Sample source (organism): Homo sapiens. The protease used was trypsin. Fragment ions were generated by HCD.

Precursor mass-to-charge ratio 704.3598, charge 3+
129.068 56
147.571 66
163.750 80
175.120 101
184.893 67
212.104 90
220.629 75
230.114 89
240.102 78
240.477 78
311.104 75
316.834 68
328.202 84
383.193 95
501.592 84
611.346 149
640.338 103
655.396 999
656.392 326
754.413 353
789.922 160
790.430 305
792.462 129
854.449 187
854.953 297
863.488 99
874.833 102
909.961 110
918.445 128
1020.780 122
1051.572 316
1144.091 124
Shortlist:
- SSTQEATGQAVSTAHPPTGKR (0.90)
Elemental formula: C86H143N29O33; Precursor mass error: +8.2 ppm; Protein's organism: Homo sapiens; Residues whose order the peaks leave open: S1-Q4, T7-Q9, A10-V11, S12-T13, P16-K20
Peaks accounted for:
- y1, 175.120
- y6, 655.396
- y6(2+), 328.202
- y7, 792.462
- y8, 863.488
- y10, 1051.572
- y12(2+), 611.346
- y15(2+), 754.413
- y16(2+), 789.922
- y17(2+), 854.449
- y18-NH3(2+), 909.961
- int TQ-H2O, 212.104
- int TQ, 230.114
- y17(2+)+i, 854.953